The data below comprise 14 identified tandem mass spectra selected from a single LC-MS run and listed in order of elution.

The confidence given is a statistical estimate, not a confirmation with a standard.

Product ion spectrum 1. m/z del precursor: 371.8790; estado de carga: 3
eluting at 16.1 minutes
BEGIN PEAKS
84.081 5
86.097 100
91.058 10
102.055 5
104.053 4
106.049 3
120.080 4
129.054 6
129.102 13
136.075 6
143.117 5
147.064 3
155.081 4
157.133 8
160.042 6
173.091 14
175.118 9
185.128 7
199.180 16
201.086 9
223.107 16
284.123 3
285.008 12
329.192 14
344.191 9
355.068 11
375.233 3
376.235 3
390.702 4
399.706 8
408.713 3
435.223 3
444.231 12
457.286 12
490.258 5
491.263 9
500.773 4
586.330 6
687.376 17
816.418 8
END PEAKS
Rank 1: LLAETEKGPR
Probability correct: 99%
Alternatives: none
PTMs: none; Chemical formula: C48H84N14O16; Measured neutral mass: 1112.615 Da
Peak labels:
BEGIN PEAKS
84.081 5 (immonium K-NH3)
86.097 100 (immonium L/I)
91.058 10 (none)
102.055 5 (immonium E)
104.053 4 (none)
106.049 3 (none)
120.080 4 (none)
129.054 6 (none)
129.102 13 (none)
136.075 6 (none)
143.117 5 (none)
147.064 3 (none)
155.081 4 (GP internal)
157.133 8 (LA-CO internal)
160.042 6 (none)
173.091 14 (AE-CO internal)
175.118 9 (y1)
185.128 7 (LA internal)
199.180 16 (a2)
201.086 9 (AE internal)
223.107 16 (none)
284.123 3 (none)
285.008 12 (none)
329.192 14 (y3)
344.191 9 (y6(2+))
355.068 11 (none)
375.233 3 (none)
376.235 3 (none)
390.702 4 (none)
399.706 8 (y7-H2O(2+))
408.713 3 (y7(2+))
435.223 3 (y8-H2O(2+))
444.231 12 (y8(2+))
457.286 12 (y4)
490.258 5 (none)
491.263 9 (none)
500.773 4 (y9(2+))
586.330 6 (y5)
687.376 17 (y6)
816.418 8 (y7)
END PEAKS

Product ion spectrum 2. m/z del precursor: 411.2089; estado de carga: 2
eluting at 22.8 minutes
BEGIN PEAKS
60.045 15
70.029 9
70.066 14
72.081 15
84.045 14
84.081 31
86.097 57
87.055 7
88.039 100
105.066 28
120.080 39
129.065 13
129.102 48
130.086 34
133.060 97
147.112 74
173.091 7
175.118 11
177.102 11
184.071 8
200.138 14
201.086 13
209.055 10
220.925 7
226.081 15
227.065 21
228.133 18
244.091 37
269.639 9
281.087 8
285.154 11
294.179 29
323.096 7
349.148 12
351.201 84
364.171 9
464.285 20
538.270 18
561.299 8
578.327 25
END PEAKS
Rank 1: DQNIGFK
Probability correct: 99%
Alternatives: none
PTMs: none; Chemical formula: C36H56N10O12; Measured neutral mass: 820.403 Da
Peak labels:
BEGIN PEAKS
60.045 15 (none)
70.029 9 (none)
70.066 14 (none)
72.081 15 (none)
84.045 14 (immonium Q-NH3)
84.081 31 (immonium K-NH3)
86.097 57 (immonium L/I)
87.055 7 (immonium N)
88.039 100 (a1)
105.066 28 (none)
120.080 39 (immonium F)
129.065 13 (none)
129.102 48 (y1-H2O)
130.086 34 (y1-NH3)
133.060 97 (none)
147.112 74 (y1)
173.091 7 (none)
175.118 11 (none)
177.102 11 (none)
184.071 8 (none)
200.138 14 (NI-CO internal)
201.086 13 (none)
209.055 10 (none)
220.925 7 (none)
226.081 15 (b2-H2O)
227.065 21 (b2-NH3)
228.133 18 (NI internal)
244.091 37 (b2)
269.639 9 (none)
281.087 8 (none)
285.154 11 (NIG internal)
294.179 29 (y2)
323.096 7 (none)
349.148 12 (none)
351.201 84 (y3)
364.171 9 (none)
464.285 20 (y4)
538.270 18 (none)
561.299 8 (y5-NH3)
578.327 25 (y5)
END PEAKS

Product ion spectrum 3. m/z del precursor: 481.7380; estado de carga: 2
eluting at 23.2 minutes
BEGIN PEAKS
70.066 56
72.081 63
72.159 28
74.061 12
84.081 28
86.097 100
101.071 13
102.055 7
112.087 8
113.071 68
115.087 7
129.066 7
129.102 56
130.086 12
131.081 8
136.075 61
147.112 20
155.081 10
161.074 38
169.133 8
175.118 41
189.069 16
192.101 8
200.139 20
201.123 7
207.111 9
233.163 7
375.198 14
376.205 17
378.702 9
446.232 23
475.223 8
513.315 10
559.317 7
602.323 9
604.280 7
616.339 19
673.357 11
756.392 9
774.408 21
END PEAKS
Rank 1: GMGTGLAAER
Probability correct: 99%
Alternatives: none
PTMs: none; Chemical formula: C38H67N13O14S; Measured neutral mass: 961.461 Da
Peak labels:
BEGIN PEAKS
70.066 56 (none)
72.081 63 (none)
72.159 28 (none)
74.061 12 (immonium T)
84.081 28 (none)
86.097 100 (immonium L/I)
101.071 13 (none)
102.055 7 (immonium E)
112.087 8 (immonium R-NH3)
113.071 68 (none)
115.087 7 (none)
129.066 7 (none)
129.102 56 (none)
130.086 12 (none)
131.081 8 (none)
136.075 61 (none)
147.112 20 (none)
155.081 10 (none)
161.074 38 (a2)
169.133 8 (none)
175.118 41 (y1)
189.069 16 (b2)
192.101 8 (none)
200.139 20 (none)
201.123 7 (none)
207.111 9 (none)
233.163 7 (none)
375.198 14 (y3)
376.205 17 (none)
378.702 9 (y8-H2O(2+))
446.232 23 (y4)
475.223 8 (none)
513.315 10 (none)
559.317 7 (y5)
602.323 9 (none)
604.280 7 (none)
616.339 19 (y6)
673.357 11 (none)
756.392 9 (y8-H2O)
774.408 21 (y8)
END PEAKS

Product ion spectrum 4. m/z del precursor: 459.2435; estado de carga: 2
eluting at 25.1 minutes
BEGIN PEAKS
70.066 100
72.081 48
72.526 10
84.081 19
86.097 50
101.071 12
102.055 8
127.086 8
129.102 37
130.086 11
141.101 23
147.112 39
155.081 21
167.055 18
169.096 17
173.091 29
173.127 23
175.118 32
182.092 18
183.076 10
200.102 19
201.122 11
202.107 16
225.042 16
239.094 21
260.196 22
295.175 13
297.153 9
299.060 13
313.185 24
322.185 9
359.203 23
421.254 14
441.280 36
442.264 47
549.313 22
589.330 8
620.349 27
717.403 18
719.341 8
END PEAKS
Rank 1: EAPAQVFR
Probability correct: 99%
Alternatives: none
PTMs: none; Chemical formula: C41H64N12O12; Measured neutral mass: 916.472 Da
Peak labels:
BEGIN PEAKS
70.066 100 (immonium P)
72.081 48 (immonium V)
72.526 10 (none)
84.081 19 (none)
86.097 50 (none)
101.071 12 (immonium Q)
102.055 8 (a1)
127.086 8 (none)
129.102 37 (none)
130.086 11 (none)
141.101 23 (none)
147.112 39 (none)
155.081 21 (none)
167.055 18 (none)
169.096 17 (none)
173.091 29 (a2)
173.127 23 (none)
175.118 32 (y1)
182.092 18 (none)
183.076 10 (b2-H2O)
200.102 19 (none)
201.122 11 (none)
202.107 16 (none)
225.042 16 (none)
239.094 21 (none)
260.196 22 (none)
295.175 13 (none)
297.153 9 (PAQ internal)
299.060 13 (none)
313.185 24 (none)
322.185 9 (y2)
359.203 23 (y6(2+))
421.254 14 (y3)
441.280 36 (none)
442.264 47 (none)
549.313 22 (y4)
589.330 8 (none)
620.349 27 (y5)
717.403 18 (y6)
719.341 8 (none)
END PEAKS

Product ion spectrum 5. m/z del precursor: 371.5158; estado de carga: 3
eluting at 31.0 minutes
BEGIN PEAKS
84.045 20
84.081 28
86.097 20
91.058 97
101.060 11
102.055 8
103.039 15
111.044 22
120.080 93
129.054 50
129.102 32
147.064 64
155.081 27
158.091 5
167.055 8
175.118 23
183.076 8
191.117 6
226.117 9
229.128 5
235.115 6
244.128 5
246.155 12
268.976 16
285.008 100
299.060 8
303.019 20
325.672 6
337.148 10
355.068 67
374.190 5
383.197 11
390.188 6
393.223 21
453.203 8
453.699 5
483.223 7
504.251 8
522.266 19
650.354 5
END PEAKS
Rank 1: EAFDKEFAR
Probability correct: 99%
Alternatives: none
PTMs: none; Chemical formula: C50H73N13O16; Measured neutral mass: 1111.526 Da
Peak labels:
BEGIN PEAKS
84.045 20 (immonium E-H2O)
84.081 28 (immonium K-NH3)
86.097 20 (none)
91.058 97 (none)
101.060 11 (none)
102.055 8 (a1)
103.039 15 (none)
111.044 22 (none)
120.080 93 (immonium F)
129.054 50 (none)
129.102 32 (none)
147.064 64 (none)
155.081 27 (none)
158.091 5 (y1-NH3)
167.055 8 (none)
175.118 23 (y1)
183.076 8 (b2-H2O)
191.117 6 (none)
226.117 9 (none)
229.128 5 (y2-NH3)
235.115 6 (none)
244.128 5 (none)
246.155 12 (y2)
268.976 16 (none)
285.008 100 (none)
299.060 8 (none)
303.019 20 (none)
325.672 6 (none)
337.148 10 (none)
355.068 67 (none)
374.190 5 (y6-H2O(2+))
383.197 11 (y6(2+))
390.188 6 (none)
393.223 21 (y3)
453.203 8 (none)
453.699 5 (none)
483.223 7 (none)
504.251 8 (y4-H2O)
522.266 19 (y4)
650.354 5 (y5)
END PEAKS

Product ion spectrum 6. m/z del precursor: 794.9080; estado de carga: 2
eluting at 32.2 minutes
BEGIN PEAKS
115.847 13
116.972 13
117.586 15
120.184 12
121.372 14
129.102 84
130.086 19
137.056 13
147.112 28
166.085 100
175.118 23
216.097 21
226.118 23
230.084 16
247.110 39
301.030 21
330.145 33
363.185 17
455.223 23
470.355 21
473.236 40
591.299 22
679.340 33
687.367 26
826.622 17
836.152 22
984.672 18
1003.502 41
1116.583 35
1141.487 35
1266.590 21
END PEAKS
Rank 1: TNKEIANNLDLSEK
Probability correct: 90%
Alternatives: none
PTMs: none; Chemical formula: C66H113N19O26; Measured neutral mass: 1587.801 Da
Peak labels:
BEGIN PEAKS
115.847 13 (none)
116.972 13 (none)
117.586 15 (none)
120.184 12 (none)
121.372 14 (none)
129.102 84 (y1-H2O)
130.086 19 (y1-NH3)
137.056 13 (none)
147.112 28 (y1)
166.085 100 (none)
175.118 23 (none)
216.097 21 (b2)
226.118 23 (none)
230.084 16 (none)
247.110 39 (none)
301.030 21 (none)
330.145 33 (none)
363.185 17 (y3)
455.223 23 (b4-H2O)
470.355 21 (none)
473.236 40 (b4)
591.299 22 (y5)
679.340 33 (none)
687.367 26 (y12(2+))
826.622 17 (none)
836.152 22 (none)
984.672 18 (none)
1003.502 41 (y9)
1116.583 35 (y10)
1141.487 35 (none)
1266.590 21 (none)
END PEAKS

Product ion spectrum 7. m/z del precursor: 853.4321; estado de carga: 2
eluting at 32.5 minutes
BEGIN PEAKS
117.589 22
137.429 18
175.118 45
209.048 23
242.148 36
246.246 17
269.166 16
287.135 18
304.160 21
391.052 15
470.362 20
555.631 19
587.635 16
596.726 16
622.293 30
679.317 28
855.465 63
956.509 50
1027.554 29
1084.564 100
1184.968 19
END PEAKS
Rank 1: LQADGHGATPNVAAVER
Probability correct: 90%
Alternatives: none
PTMs: none; Chemical formula: C71H116N24O25; Measured neutral mass: 1704.850 Da
Peak labels:
BEGIN PEAKS
117.589 22 (none)
137.429 18 (none)
175.118 45 (y1)
209.048 23 (none)
242.148 36 (b2)
246.246 17 (none)
269.166 16 (none)
287.135 18 (y2-NH3)
304.160 21 (y2)
391.052 15 (none)
470.362 20 (none)
555.631 19 (none)
587.635 16 (none)
596.726 16 (none)
622.293 30 (b6)
679.317 28 (b7)
855.465 63 (y8)
956.509 50 (y9)
1027.554 29 (y10)
1084.564 100 (y11)
1184.968 19 (none)
END PEAKS

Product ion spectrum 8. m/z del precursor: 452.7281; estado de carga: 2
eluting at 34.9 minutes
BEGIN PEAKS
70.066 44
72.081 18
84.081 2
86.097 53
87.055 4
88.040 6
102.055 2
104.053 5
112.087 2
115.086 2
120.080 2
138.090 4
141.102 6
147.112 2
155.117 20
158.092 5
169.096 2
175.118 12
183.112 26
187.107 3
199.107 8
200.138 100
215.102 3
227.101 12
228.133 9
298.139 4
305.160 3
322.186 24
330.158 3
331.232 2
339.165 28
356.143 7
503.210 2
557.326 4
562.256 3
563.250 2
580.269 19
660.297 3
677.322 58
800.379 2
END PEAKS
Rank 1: NLPEEFR
Probability correct: 98%
Alternatives: none
PTMs: none; Chemical formula: C40H61N11O13; Measured neutral mass: 903.442 Da
Peak labels:
BEGIN PEAKS
70.066 44 (immonium P)
72.081 18 (none)
84.081 2 (none)
86.097 53 (immonium L/I)
87.055 4 (a1)
88.040 6 (none)
102.055 2 (immonium E)
104.053 5 (none)
112.087 2 (immonium R-NH3)
115.086 2 (none)
120.080 2 (immonium F)
138.090 4 (none)
141.102 6 (none)
147.112 2 (none)
155.117 20 (none)
158.092 5 (y1-NH3)
169.096 2 (none)
175.118 12 (y1)
183.112 26 (none)
187.107 3 (none)
199.107 8 (PE-CO internal)
200.138 100 (a2)
215.102 3 (none)
227.101 12 (PE internal)
228.133 9 (b2)
298.139 4 (none)
305.160 3 (y2-NH3)
322.186 24 (y2)
330.158 3 (y5-H2O(2+))
331.232 2 (none)
339.165 28 (y5(2+))
356.143 7 (PEE internal)
503.210 2 (PEEF internal)
557.326 4 (none)
562.256 3 (y4-H2O)
563.250 2 (none)
580.269 19 (y4)
660.297 3 (y5-NH3)
677.322 58 (y5)
800.379 2 (none)
END PEAKS

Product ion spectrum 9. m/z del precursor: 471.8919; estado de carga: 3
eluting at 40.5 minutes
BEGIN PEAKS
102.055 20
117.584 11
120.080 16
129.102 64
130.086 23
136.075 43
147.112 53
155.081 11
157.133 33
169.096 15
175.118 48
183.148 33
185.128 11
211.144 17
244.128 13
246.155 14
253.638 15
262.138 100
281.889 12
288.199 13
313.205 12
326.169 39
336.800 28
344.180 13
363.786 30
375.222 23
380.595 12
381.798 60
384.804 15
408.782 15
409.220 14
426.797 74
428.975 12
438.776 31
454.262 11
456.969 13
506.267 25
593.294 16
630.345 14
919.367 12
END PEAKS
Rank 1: ALNETYESPYAR
Probability correct: 99%
Alternatives: none
PTMs: none; Chemical formula: C62H92N16O22; Measured neutral mass: 1412.654 Da
Peak labels:
BEGIN PEAKS
102.055 20 (immonium E)
117.584 11 (none)
120.080 16 (none)
129.102 64 (none)
130.086 23 (none)
136.075 43 (immonium Y)
147.112 53 (none)
155.081 11 (none)
157.133 33 (a2)
169.096 15 (none)
175.118 48 (y1)
183.148 33 (none)
185.128 11 (b2)
211.144 17 (none)
244.128 13 (none)
246.155 14 (y2)
253.638 15 (y4(2+))
262.138 100 (none)
281.889 12 (none)
288.199 13 (none)
313.205 12 (none)
326.169 39 (none)
336.800 28 (none)
344.180 13 (none)
363.786 30 (none)
375.222 23 (none)
380.595 12 (none)
381.798 60 (none)
384.804 15 (none)
408.782 15 (none)
409.220 14 (y3)
426.797 74 (none)
428.975 12 (none)
438.776 31 (none)
454.262 11 (none)
456.969 13 (none)
506.267 25 (y4)
593.294 16 (y5)
630.345 14 (none)
919.367 12 (none)
END PEAKS

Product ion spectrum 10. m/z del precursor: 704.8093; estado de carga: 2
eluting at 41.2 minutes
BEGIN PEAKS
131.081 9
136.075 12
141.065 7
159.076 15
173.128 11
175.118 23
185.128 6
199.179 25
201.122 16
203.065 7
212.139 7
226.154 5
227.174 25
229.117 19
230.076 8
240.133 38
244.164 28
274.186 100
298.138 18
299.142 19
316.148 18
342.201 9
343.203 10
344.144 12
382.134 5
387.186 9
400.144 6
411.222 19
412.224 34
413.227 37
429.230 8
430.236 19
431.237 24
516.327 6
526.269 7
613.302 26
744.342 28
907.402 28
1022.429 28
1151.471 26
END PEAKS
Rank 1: GTVEDYMSHDVR
Probability correct: 99%
Alternatives: none
PTMs: none; Chemical formula: C58H89N17O22S; Measured neutral mass: 1407.604 Da
Peak labels:
BEGIN PEAKS
131.081 9 (a2)
136.075 12 (immonium Y)
141.065 7 (b2-H2O)
159.076 15 (b2)
173.128 11 (TV-CO internal)
175.118 23 (y1)
185.128 6 (none)
199.179 25 (none)
201.122 16 (TV internal)
203.065 7 (none)
212.139 7 (none)
226.154 5 (none)
227.174 25 (none)
229.117 19 (VE internal)
230.076 8 (none)
240.133 38 (b3-H2O)
244.164 28 (none)
274.186 100 (y2)
298.138 18 (none)
299.142 19 (none)
316.148 18 (none)
342.201 9 (none)
343.203 10 (none)
344.144 12 (VED internal)
382.134 5 (none)
387.186 9 (b4)
400.144 6 (none)
411.222 19 (none)
412.224 34 (none)
413.227 37 (none)
429.230 8 (none)
430.236 19 (none)
431.237 24 (none)
516.327 6 (none)
526.269 7 (y4)
613.302 26 (y5)
744.342 28 (y6)
907.402 28 (y7)
1022.429 28 (y8)
1151.471 26 (y9)
END PEAKS

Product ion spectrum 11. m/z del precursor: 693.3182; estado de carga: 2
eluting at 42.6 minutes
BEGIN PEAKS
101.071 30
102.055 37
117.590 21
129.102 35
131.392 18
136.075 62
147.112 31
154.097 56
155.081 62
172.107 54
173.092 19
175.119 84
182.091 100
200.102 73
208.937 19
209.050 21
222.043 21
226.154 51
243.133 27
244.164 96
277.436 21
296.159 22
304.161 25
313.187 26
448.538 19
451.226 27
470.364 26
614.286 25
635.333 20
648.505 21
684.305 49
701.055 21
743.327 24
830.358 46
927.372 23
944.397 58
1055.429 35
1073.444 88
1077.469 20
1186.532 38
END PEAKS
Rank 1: QAIENSEYFER
Probability correct: 99%
Alternatives: none
PTMs: none; Chemical formula: C60H88N16O22; Measured neutral mass: 1384.622 Da
Peak labels:
BEGIN PEAKS
101.071 30 (a1)
102.055 37 (immonium E)
117.590 21 (none)
129.102 35 (none)
131.392 18 (none)
136.075 62 (immonium Y)
147.112 31 (none)
154.097 56 (none)
155.081 62 (none)
172.107 54 (a2)
173.092 19 (none)
175.119 84 (y1)
182.091 100 (b2-H2O)
200.102 73 (b2)
208.937 19 (none)
209.050 21 (none)
222.043 21 (none)
226.154 51 (none)
243.133 27 (IE internal)
244.164 96 (none)
277.436 21 (none)
296.159 22 (b3-NH3)
304.161 25 (y2)
313.187 26 (b3)
448.538 19 (none)
451.226 27 (y3)
470.364 26 (none)
614.286 25 (y4)
635.333 20 (none)
648.505 21 (none)
684.305 49 (p-H2O(2+))
701.055 21 (none)
743.327 24 (y5)
830.358 46 (y6)
927.372 23 (y7-NH3)
944.397 58 (y7)
1055.429 35 (y8-H2O)
1073.444 88 (y8)
1077.469 20 (none)
1186.532 38 (y9)
END PEAKS

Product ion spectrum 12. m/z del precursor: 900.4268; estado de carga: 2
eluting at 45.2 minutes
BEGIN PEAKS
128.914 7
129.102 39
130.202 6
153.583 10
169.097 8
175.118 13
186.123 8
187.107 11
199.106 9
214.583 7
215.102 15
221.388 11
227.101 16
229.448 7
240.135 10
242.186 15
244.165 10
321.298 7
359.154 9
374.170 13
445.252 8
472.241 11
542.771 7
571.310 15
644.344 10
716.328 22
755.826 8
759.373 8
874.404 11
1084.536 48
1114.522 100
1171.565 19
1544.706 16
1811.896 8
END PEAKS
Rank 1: DVLKDDPGPFPSNNER
Probability correct: 90%
Alternatives: none
PTMs: none; Chemical formula: C77H118N22O28; Measured neutral mass: 1798.839 Da
Peak labels:
BEGIN PEAKS
128.914 7 (none)
129.102 39 (none)
130.202 6 (none)
153.583 10 (none)
169.097 8 (none)
175.118 13 (y1)
186.123 8 (none)
187.107 11 (a2)
199.106 9 (none)
214.583 7 (none)
215.102 15 (b2)
221.388 11 (none)
227.101 16 (none)
229.448 7 (none)
240.135 10 (none)
242.186 15 (LK internal)
244.165 10 (none)
321.298 7 (none)
359.154 9 (KDD internal)
374.170 13 (none)
445.252 8 (none)
472.241 11 (LKDD internal)
542.771 7 (b10(2+))
571.310 15 (b5)
644.344 10 (none)
716.328 22 (y6)
755.826 8 (none)
759.373 8 (none)
874.404 11 (none)
1084.536 48 (b10)
1114.522 100 (y10)
1171.565 19 (none)
1544.706 16 (none)
1811.896 8 (none)
END PEAKS

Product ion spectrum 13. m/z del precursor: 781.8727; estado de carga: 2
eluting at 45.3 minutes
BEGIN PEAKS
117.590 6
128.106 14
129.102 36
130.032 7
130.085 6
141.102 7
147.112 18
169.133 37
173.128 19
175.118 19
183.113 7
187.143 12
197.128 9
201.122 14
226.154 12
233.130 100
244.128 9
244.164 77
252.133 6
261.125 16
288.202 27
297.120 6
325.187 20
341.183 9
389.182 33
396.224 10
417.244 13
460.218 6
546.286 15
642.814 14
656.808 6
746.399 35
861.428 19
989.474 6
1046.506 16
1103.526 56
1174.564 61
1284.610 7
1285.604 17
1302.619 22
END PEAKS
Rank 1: M(+15.99)IQAGGQDSIEELR
Probability correct: 99%
Alternatives: none
PTMs: oxidation on M1; Chemical formula: C63H107N19O25S; Measured neutral mass: 1561.731 Da
Peak labels:
BEGIN PEAKS
117.590 6 (none)
128.106 14 (none)
129.102 36 (none)
130.032 7 (none)
130.085 6 (none)
141.102 7 (none)
147.112 18 (none)
169.133 37 (none)
173.128 19 (SI-CO internal)
175.118 19 (y1)
183.113 7 (SI-H2O internal)
187.143 12 (none)
197.128 9 (b2-CH4SO)
201.122 14 (SI internal)
226.154 12 (none)
233.130 100 (a2)
244.128 9 (none)
244.164 77 (none)
252.133 6 (none)
261.125 16 (b2)
288.202 27 (y2)
297.120 6 (none)
325.187 20 (b3-CH4SO)
341.183 9 (none)
389.182 33 (b3)
396.224 10 (b4-CH4SO)
417.244 13 (y3)
460.218 6 (b4)
546.286 15 (y4)
642.814 14 (y12-H2O(2+))
656.808 6 (none)
746.399 35 (y6)
861.428 19 (y7)
989.474 6 (y8)
1046.506 16 (y9)
1103.526 56 (y10)
1174.564 61 (y11)
1284.610 7 (y12-H2O)
1285.604 17 (y12-NH3)
1302.619 22 (y12)
END PEAKS

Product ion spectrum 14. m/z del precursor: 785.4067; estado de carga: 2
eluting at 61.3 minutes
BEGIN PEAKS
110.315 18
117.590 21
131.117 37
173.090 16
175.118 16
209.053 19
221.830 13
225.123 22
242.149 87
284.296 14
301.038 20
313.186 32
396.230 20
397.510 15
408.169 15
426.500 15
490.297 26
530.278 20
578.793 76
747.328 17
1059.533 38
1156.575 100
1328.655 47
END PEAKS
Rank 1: IQATPPDIEDTLTR
Probability correct: 90%
Alternatives: none
PTMs: none; Chemical formula: C67H112N18O25; Measured neutral mass: 1568.799 Da
Peak labels:
BEGIN PEAKS
110.315 18 (none)
117.590 21 (none)
131.117 37 (none)
173.090 16 (AT internal)
175.118 16 (y1)
209.053 19 (none)
221.830 13 (none)
225.123 22 (b2-NH3)
242.149 87 (b2)
284.296 14 (none)
301.038 20 (none)
313.186 32 (b3)
396.230 20 (none)
397.510 15 (none)
408.169 15 (none)
426.500 15 (none)
490.297 26 (y4)
530.278 20 (none)
578.793 76 (y10(2+))
747.328 17 (none)
1059.533 38 (y9)
1156.575 100 (y10)
1328.655 47 (y12)
END PEAKS

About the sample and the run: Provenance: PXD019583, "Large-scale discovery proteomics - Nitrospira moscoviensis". Organism: Nitrospira moscoviensis. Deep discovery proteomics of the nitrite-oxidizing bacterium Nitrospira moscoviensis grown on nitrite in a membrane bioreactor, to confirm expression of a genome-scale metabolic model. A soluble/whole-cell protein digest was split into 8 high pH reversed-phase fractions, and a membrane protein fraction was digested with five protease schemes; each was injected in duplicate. The sample: run type: fraction series; strain: M-1; genome: NZ_CP011801.1; material: cells; medium: NOB mineral salts medium with nitrite; setting: membrane bioreactor, steady state; extract: soluble protein fraction, high pH reversed-phase fractionated; fraction: high pH fraction 2. Digestion was done with trypsin. Note that the instrument was Q Exactive.